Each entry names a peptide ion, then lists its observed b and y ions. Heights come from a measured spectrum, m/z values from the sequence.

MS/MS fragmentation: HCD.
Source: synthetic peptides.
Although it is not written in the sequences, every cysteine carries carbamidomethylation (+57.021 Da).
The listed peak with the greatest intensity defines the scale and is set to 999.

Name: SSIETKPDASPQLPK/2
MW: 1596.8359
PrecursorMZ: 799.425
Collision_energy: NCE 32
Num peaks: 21
147.11 140 y1
175.07 30 b2
244.17 629 y2
288.16 110 b3
357.25 50 y3
417.20 130 b4
518.25 80 b5
540.81 70 y10^2
582.36 150 y5
646.34 40 b6
655.85 50 y12^2
712.39 40 y13^2
740.43 120 y7
929.46 40 b9
952.51 999 y9
1016.49 140 b10
1080.60 130 y10
1181.65 140 y11
1241.60 70 b12
1310.70 80 y12
1354.68 130 b13

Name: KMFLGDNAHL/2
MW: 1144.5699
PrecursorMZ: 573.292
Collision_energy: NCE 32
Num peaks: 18
132.10 40 y1
260.14 162 b2
269.16 742 y2
340.20 135 y3
407.21 121 b3
454.24 175 y4
507.74 135 b9^2
520.30 121 b4
569.27 67 y5
577.32 13 b5
626.29 675 y6
692.34 54 b6
739.37 459 y7
806.39 81 b7
877.42 445 b8
886.44 999 y8
1014.48 27 b9
1017.48 513 y9

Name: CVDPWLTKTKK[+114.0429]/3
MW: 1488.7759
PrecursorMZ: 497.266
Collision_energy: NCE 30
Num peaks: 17
260.11 110 b2
261.16 150 y1
360.22 80 y5^2
375.13 180 b3
389.25 60 y2
416.77 30 y6^2
472.19 30 b4
490.30 170 y3
509.81 150 y7^2
558.33 999 y8^2
615.85 819 y9^2
618.39 130 y4
658.27 90 b5
665.38 100 y10^2
719.44 390 y5
832.53 260 y6
1018.60 70 y7

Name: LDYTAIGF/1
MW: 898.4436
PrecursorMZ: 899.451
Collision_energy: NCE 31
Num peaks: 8
166.09 69 y1
223.11 291 y2
229.12 278 b2
336.19 166 y3
392.18 305 b3
493.23 222 b4
564.27 999 b5
677.35 153 b6

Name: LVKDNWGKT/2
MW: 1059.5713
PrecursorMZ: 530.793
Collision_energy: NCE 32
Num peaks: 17
120.07 130 y1
213.16 180 b2
248.16 110 y2
305.18 80 y3
424.72 360 y7^2
456.28 60 b4
471.26 40 b8^2
474.25 210 y8^2
491.26 80 y4
570.32 30 b5
605.30 110 y5
720.33 310 y6
756.40 50 b6
813.43 80 b7
848.43 999 y7
941.52 20 b8
947.49 160 y8

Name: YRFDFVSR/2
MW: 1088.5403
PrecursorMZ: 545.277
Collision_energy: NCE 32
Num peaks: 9
175.12 856 y1
320.17 143 b2
508.29 999 y4
582.27 856 b4
623.31 285 y5
729.34 428 b5
770.38 999 y6
828.40 428 b6
915.44 285 b7